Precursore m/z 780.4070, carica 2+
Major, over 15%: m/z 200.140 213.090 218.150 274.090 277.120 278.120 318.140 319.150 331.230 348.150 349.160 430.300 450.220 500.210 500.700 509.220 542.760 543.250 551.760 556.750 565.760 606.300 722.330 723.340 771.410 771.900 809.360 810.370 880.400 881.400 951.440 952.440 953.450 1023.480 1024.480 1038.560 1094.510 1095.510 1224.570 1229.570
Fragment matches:
m/z 218.150: y2
m/z 331.230: y3
m/z 430.300: y4
m/z 1038.560: y9
m/z 509.220: b8^2
m/z 565.760: b9^2
m/z 1229.570: b10
m/z 200.140: y2-H2O
m/z 213.090: b2-H2O
m/z 500.210: b8-H2O^2
m/z 500.700: b8-NH3^2
m/z 556.750: b9-H2O^2
m/z 606.300: b10-H2O^2
m/z 771.410: parent-H2O^2
m/z 771.900: parent-NH3^2
Potential peptides:
* ETYKDHENIVIAK 0.60

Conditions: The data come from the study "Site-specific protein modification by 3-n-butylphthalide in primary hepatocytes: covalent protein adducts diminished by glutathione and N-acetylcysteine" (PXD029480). The material is from Rattus norvegicus. The enzyme used for digestion was trypsin. Which instrument? Q Exactive HF-X.